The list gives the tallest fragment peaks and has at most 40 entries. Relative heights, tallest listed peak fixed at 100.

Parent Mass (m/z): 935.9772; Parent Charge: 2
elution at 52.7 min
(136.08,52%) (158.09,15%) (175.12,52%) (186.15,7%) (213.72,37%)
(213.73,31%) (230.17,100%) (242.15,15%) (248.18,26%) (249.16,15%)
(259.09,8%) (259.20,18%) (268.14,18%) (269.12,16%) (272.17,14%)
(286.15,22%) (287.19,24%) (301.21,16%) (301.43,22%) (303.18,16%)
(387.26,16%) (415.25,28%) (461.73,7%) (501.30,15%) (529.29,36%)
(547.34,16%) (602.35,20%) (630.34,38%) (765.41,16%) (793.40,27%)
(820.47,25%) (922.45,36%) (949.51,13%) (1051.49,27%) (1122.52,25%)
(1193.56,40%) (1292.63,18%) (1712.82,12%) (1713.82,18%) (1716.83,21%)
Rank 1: [TMT6plex]-GQNTYEEAAVYIQR
Conf.: 99%
Mods: a TMT 6/10/11-plex tag on the N-terminus
Chemical formula: C79[13C]4H128N21[15N]O27
Calculated monoisotopic mass: 1869.9424 Da
Mass error: -1.4 ppm
Share of listed intensity explained: 72%
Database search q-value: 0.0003
Protein: Guanine nucleotide-binding protein G(z) subunit alpha (Gnaz, O70443)
Protein positions: 293-306
Measured neutral mass: 1869.940 Da
Peak identities:
y1: 175.12
y2: 303.18
y7: 820.47
y8: 949.51
b1: 287.19
b2: 415.25
b3: 529.29
b4: 630.34
b5: 793.40
b6: 922.45
b7: 1051.49
b8: 1122.52
b9: 1193.56
b10: 1292.63
y1-NH3: 158.09
y2-NH3: 286.15
a1: 259.20
a2: 387.26
a3: 501.30
a4: 602.35
a5: 765.41
int IQ: 242.15
int EE: 259.09
immonium Y: 136.08
cleaved tag: 230.17

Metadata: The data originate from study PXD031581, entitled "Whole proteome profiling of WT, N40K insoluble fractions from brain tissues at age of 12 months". Sample from Mus musculus. The sample: run type: fraction series; material: hippocampus; time: 12 months of age; extract: RIPA-insoluble fraction (8 M urea, 2% SDS); tmt mix: wild type and N40K transgenic; fraction: 29. Peptides were generated by digestion with trypsin. Peptides were fragmented with HCD and the spectra were recorded on Q Exactive HF.